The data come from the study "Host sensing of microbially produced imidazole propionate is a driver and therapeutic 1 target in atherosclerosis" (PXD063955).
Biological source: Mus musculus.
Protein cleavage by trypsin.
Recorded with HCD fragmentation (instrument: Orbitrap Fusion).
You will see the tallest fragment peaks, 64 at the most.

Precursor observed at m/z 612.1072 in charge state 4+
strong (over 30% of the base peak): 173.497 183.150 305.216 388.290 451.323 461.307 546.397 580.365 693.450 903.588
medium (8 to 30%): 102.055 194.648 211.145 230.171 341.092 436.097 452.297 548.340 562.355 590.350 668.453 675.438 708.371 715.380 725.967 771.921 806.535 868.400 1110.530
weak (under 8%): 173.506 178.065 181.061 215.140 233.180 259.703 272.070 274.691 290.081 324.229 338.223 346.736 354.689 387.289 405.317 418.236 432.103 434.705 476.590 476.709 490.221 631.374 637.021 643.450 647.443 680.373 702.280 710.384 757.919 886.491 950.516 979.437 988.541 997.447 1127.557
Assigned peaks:
- y1 +K(+304.21), 451.323
- y2 +E, 580.365
- y3 +L, 693.450
- y4 +L, 806.535
- y5 +P, 903.588
- y5^2+, 452.297
- y6^2+ +K(+304.21), 668.453
- y7^2+ +D, 725.967
- y10^2+ +EC(+57.02)C(+57.02), 950.516
- b2 +LK(+304.21), 546.397
- b3 +E, 675.438
- b3^2+, 338.223
- b4^2+ +C(+57.02), 418.236
- b6 +C(+57.02)D, 1110.530
- b7^2+ +K(+304.21), 771.921
- y2-H2O, 562.355
- a3, 647.443
- int(PL-CO), 183.150
- int(PL), 211.145
- int(EC(+57.02)-H2O), 272.070
- int(EC(+57.02)), 290.081
- int(PLL), 324.229
- int(C(+57.02)C(+57.02)D), 436.097
- int(DK(+304.21)), 548.340
- int(K(+304.21)PL), 643.450
- int(C(+57.02)DK(+304.21)), 708.371
- int(C(+57.02)C(+57.02)DK(+304.21)), 868.400
- immonium E, 102.055
- cleaved tag, 305.216
Plausible peptides:
#1 LK(+304.21)EC(+57.02)C(+57.02)DK(+304.21)PLLEK(+304.21) - 99%
PTMs: a TMTpro tag on K2, carbamidomethylation on C4, carbamidomethylation on C5, a TMTpro tag on K7 and a TMTpro tag on K12 | Monoisotopic mass: 2444.3953 Da | Matched intensity: 61% | Bonds covered: 10 of 11 | Protein: Albumin (ALB, P02769) | Position in protein: 298-309 | Taxon: Bos taurus | Measured neutral mass: 2444.400 Da | Residues the ladder does not order: L1-K2